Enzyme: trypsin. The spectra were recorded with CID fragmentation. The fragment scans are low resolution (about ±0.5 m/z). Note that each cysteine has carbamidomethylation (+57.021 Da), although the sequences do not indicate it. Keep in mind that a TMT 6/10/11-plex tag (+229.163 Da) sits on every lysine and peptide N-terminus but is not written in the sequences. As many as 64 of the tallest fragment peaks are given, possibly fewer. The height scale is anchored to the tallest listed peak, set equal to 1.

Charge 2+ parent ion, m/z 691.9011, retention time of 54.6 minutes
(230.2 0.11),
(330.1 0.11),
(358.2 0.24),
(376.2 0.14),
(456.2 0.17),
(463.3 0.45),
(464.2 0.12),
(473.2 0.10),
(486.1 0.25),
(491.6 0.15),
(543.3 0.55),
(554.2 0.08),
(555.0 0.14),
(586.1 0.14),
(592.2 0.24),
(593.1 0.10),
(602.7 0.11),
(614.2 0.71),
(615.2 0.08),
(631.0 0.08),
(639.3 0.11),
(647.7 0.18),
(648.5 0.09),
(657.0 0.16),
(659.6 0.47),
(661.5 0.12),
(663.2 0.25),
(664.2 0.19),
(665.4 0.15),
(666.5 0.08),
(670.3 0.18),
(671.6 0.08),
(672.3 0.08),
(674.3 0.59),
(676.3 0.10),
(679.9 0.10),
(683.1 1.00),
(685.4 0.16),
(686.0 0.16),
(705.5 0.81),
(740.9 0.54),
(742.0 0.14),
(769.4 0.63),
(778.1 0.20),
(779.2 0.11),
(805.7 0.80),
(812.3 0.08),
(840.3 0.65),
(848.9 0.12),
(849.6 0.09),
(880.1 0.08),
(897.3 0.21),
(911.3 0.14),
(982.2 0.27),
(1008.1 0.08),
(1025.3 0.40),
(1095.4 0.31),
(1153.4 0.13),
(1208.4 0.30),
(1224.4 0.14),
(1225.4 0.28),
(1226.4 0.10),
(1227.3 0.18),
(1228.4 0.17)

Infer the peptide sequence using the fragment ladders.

With a charge of 2+, the precursor at m/z 691.9011 amounts to 1381.788 Da as a neutral molecule.

Here is the y series, read from the C-terminus and starting from water plus a proton (19.018):
y ion 543.3: +524.3 = a gap, not read here
y ion 672.3: +129.0 = E
y ion 769.4: +97.1 = P
y ion 897.3: +127.9 = Q
y ion 1025.3: +128.0 = Q
From the last y ion up to MH+: 357.5 = Q with the terminal +229.16

b series read N-terminus first; origin at a proton (1.007):
b1 358.2: +357.2 = Q with the terminal +229.16
b2 486.1: +127.9 = Q
b3 614.2: +128.1 = Q
b5 840.3: +226.1 = a gap that may be E + P, or L/I + L/I (this step gives no order)
b6 911.3: +71.0 = A
b7 982.2: +70.9 = A
b8 1095.4: +113.2 = L/I
b9 1208.4: +113.0 = L/I
From the last b ion to the whole peptide (MH+, less water): 156.4 = R

The peptide in the match is QQQPEAALLR, at 1381.788 Da by calculation. Caveat: nothing in these steps tells L from I.

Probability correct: 99%
Interpreted peaks:
330.1 → a1
358.2 → b1
486.1 → b2
543.3 → y5
586.1 → a3
614.2 → b3
615.2 → b3 13C
672.3 → y6
683.1 → precursor-H2O++
769.4 → y7
840.3 → b5
897.3 → y8
911.3 → b6
982.2 → b7
1008.1 → y9-NH3
1025.3 → y9
1095.4 → b8
1208.4 → b9